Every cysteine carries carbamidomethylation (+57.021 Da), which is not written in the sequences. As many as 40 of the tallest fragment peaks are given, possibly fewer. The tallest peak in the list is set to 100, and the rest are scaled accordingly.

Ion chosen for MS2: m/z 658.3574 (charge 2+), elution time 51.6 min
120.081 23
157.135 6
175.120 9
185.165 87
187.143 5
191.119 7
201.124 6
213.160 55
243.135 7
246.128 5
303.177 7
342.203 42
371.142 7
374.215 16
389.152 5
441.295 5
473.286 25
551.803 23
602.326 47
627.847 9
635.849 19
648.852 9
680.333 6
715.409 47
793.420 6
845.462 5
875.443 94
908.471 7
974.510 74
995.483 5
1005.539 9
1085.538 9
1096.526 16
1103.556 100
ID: VIEVCIEVAAGR
Probability: 99%
Competing matches: none in contention
Molecular formula: C56H98N16O18S
Calculated monoisotopic mass: 1314.6966 Da
Share of listed intensity explained: 79%
Bond coverage: 9 of 11
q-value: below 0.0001
Taxon: Brucella abortus
Precursor neutral mass: 1314.700 Da
Order not fixed by the main ion series: V1-I2, A10-G11
Interpreted peaks:
* 175.120 = y1
* 303.177 = y3
* 374.215 = y4
* 473.286 = y5
* 602.326 = y6
* 715.409 = y7
* 875.443 = y8
* 974.510 = y9
* 1103.556 = y10
* 213.160 = b2
* 342.203 = b3
* 1085.538 = y10-18
* 185.165 = a2
* 243.135 = int(IE)
* 371.142 = int(EVC-18)
* 389.152 = int(EVC)
Likely also present: FATSDLNDLYR [z=2] - y5 680.333, y6 793.420, y8 995.483, y9 1096.526

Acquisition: Sample origin: Brucella abortus. The protease used was trypsin. The instrument used was Q Exactive.